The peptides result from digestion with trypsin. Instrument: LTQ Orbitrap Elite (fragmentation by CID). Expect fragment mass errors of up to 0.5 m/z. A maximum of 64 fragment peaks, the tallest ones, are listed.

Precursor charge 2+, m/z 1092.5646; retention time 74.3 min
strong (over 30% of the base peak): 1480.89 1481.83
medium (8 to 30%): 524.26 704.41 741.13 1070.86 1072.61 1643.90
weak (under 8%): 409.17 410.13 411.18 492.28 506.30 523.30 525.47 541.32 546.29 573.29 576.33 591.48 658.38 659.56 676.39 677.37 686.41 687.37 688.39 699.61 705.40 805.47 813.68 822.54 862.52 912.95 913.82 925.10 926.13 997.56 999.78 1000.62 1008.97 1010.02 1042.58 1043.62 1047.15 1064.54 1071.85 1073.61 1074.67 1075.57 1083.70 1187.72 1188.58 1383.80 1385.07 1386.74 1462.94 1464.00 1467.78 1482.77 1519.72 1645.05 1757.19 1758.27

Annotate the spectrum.
492.28 is y4, 862.52 is y8, 1072.61 is y10 +PL, 1187.72 is y11 +D, 1383.80 is y13 +PV, 1480.89 is y14 +P, 741.13 is y14^2, 1643.90 is y15 +Y, 541.32 is b5, 704.41 is b6 +Y, 997.56 is b9 +PPV, 1462.94 is y14-18, 411.18 is b4-17, 524.26 is b5-17, 686.41 is b6-18, 687.37 is b6-17, 1083.70 is prec-18^2, 688.39 is b6-17 isotope, 705.40 is b6 isotope, 1073.61 is y10 isotope, 1188.58 is y11 isotope, 1464.00 is y14-18 isotope, 1481.83 is y14 isotope, 1645.05 is y15 isotope

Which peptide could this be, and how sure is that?
QGLELYPPVDPLADLASEEK
Posterior probability: 0.99

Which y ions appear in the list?
y4, y8, y10, y11, y13, y14 and y15.